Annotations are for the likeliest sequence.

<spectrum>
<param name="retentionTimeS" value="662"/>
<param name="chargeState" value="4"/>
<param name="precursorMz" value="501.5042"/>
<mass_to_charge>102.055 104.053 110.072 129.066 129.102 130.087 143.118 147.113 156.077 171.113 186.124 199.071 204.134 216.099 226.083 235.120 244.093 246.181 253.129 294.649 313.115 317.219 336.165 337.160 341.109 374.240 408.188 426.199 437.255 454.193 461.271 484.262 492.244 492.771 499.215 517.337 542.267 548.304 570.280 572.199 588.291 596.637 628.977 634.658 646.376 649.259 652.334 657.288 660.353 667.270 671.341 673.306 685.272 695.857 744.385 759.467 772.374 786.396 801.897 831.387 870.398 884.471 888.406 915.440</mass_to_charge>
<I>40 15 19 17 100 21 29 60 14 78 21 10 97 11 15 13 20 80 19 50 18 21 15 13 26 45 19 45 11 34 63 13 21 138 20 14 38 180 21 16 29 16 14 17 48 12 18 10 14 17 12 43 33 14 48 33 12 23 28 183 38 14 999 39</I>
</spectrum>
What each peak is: y1 147.113 | y2 246.181 | y6 660.353 | y11(2+) 652.334 | y12(2+) 695.857 | y13(2+) 744.385 | y14(2+) 801.897 | y16(3+) 596.637 | y17(3+) 634.658 | b2 216.099 | b14(2+) 786.396 | y1-H2O 129.102 | y1-NH3 130.087 | b2-NH3 199.071 | b5-NH3 499.215 | b16-H2O(2+) 870.398 | imm. E 102.055
Potential peptides: {"TNGKDPSEEEKKDLADVK": "90%"}
Modified residues: none
Formula: C83H139N23O34
Explained intensity: 17%
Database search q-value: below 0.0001
Protein: Glycosyl hydrolase (Amuc_1120, B2UR61)
Protein's organism: Akkermansia muciniphila
Measured neutral mass: 2001.988 Da
Residues whose order the peaks leave open: G3-K4, E8-K12, D13-L14, A15-D16
Likely interfering peptide: ERQQMLEPHTPH (3+), giving y1 156.077 | y2 253.129 | b4 542.267 | y5 588.291 | b5 673.306 | b7 915.440

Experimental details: Sample source (organism): Akkermansia muciniphila ATCC BAA-835. Cleaved with trypsin. Spectra were acquired by HCD fragmentation; the instrument was Orbitrap Exploris 480.